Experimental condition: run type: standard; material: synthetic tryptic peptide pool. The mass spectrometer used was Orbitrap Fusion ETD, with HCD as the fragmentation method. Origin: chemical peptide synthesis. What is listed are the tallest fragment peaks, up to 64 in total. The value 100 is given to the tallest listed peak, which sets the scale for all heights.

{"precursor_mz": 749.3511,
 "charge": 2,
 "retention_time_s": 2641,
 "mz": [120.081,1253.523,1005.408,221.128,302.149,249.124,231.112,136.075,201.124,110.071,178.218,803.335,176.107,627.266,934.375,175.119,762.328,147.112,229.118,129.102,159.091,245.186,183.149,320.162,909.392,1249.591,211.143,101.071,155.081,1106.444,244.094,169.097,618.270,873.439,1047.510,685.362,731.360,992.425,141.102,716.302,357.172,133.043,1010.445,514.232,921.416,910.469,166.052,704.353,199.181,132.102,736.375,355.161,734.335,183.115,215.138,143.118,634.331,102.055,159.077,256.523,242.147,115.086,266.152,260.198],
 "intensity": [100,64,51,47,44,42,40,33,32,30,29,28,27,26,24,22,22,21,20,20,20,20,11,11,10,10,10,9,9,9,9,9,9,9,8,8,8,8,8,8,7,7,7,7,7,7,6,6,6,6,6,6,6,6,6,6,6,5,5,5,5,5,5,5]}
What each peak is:
101.071 → imm. Q
110.071 → imm. H
120.081 → imm. F
132.102 → y1
201.124 → int. DL-CO
221.128 → a2
229.118 → int. DL
231.112 → b2-H2O
244.094 → int. QD
245.186 → y2
249.124 → b2
302.149 → b3-H2O
320.162 → b3
357.172 → int. QDL
618.270 → b11-H2O++
627.266 → b11++
734.335 → a7
736.375 → y6
762.328 → b7
873.439 → y7
909.392 → b8
992.425 → b9-H2O
1010.445 → b9
1047.510 → y9
1249.591 → y11
1253.523 → b11
Hits:
#1 FTAMSSHFTQDLL: 0.90
Elemental formula: C67H100N16O21S
Theoretical neutral mass: 1496.6970 Da
Precursor error: -6.2 ppm
Matched intensity: 56%
Precursor neutral mass: 1496.688 Da
Residues the ladder does not order: F1-T2, Q10-D11